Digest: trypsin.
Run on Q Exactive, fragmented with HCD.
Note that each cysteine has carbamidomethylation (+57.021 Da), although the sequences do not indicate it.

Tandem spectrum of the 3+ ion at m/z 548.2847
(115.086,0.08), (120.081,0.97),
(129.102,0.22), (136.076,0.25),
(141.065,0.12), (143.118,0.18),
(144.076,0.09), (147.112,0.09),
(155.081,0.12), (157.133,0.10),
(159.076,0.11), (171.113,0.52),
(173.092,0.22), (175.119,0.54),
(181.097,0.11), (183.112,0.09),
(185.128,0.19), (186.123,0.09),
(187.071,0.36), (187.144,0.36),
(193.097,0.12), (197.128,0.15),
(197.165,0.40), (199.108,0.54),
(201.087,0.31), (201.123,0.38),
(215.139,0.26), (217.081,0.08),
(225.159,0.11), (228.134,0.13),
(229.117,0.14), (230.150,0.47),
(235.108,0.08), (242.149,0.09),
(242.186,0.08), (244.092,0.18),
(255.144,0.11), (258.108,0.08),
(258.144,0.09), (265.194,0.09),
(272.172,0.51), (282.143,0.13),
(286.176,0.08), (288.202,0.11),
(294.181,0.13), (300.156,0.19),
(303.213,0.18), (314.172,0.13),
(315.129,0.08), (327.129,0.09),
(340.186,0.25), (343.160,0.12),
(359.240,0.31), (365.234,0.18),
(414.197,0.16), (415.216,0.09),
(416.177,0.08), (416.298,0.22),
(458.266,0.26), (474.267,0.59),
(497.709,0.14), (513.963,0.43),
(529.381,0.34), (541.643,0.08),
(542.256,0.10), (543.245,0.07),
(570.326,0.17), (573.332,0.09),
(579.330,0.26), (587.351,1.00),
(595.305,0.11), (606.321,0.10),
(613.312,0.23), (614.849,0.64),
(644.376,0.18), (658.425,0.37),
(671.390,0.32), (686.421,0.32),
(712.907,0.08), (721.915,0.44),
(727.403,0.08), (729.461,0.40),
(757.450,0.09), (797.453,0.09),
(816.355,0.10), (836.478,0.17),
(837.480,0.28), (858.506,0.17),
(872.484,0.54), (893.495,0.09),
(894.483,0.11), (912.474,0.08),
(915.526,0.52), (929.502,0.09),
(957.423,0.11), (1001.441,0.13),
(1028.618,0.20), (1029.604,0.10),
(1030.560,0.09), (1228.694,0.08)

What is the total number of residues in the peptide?
16 residues in total.

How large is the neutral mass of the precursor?
1641.832 Da [(m/z − 1.00728) × 3].

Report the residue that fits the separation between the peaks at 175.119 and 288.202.
The distance between the peaks is 113.083, which fits the residue mass of leucine or isoleucine (L/I), 113.084.

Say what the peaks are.
587.351 -> y5; 474.267 -> y4; 175.119 -> y1; 187.071 -> b2; 686.421 -> y6; 359.240 -> y3; 300.156 -> internal LDA; 244.092 -> internal DAG; 570.326 -> y5-NH3; 414.197 -> b5; 294.181 -> y5^2; 228.134 -> internal AGV; 343.160 -> internal DQV; 288.202 -> y2; 159.076 -> a2; 957.423 -> b10; 606.321 -> y11-H2O^2; 542.256 -> b6; 797.453 -> y7-NH3; 929.502 -> y8; 1030.560 -> y9; 416.177 -> internal QATD; 258.108 -> b3; 912.474 -> y8-NH3; 315.129 -> b4

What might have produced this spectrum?
1. ADAGVQATDQVLDALR: 0.99

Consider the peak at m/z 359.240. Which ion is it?
m/z: 359.240 | Ion: y3 | Description: the last 3 residues (ALR), charge 1+